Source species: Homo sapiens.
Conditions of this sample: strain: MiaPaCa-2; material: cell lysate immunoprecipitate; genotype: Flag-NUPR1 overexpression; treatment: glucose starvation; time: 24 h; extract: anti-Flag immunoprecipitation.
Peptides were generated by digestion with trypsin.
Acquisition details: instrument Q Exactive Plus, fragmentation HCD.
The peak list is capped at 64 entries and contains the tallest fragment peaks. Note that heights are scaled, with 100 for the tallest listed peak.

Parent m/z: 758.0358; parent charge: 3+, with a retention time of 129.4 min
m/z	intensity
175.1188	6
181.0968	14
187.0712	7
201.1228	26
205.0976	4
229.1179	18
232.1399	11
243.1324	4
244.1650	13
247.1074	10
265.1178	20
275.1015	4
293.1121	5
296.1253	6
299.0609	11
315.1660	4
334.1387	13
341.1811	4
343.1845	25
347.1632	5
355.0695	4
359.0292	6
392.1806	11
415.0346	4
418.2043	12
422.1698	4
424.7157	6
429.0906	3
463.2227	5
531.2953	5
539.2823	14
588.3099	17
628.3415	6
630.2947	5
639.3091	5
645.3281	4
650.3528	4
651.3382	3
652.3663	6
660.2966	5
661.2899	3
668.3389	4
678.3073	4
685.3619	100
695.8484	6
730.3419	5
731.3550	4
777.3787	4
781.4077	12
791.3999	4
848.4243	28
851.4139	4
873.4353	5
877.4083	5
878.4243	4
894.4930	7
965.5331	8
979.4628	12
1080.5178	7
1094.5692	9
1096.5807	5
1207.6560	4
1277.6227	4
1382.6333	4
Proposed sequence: DLYANTVLSGGTTMYPGIAD(+57.02)R
Conf.: moderate, 75%
Ions assigned:
y1: 175.1188
a2: 201.1228
b2: 229.1179
internal-NTV: 315.1660
y6(2+): 343.1845
y2: 347.1632
b3: 392.1806
y3: 418.2043
y7(2+): 424.7157
b4: 463.2227
y5: 588.3099
b6-18: 660.2966
y6-17: 668.3389
b6: 678.3073
y6: 685.3619
b7: 777.3787
y7: 848.4243
b8-17: 873.4353
y8: 979.4628
y9: 1080.5178
y13: 1382.6333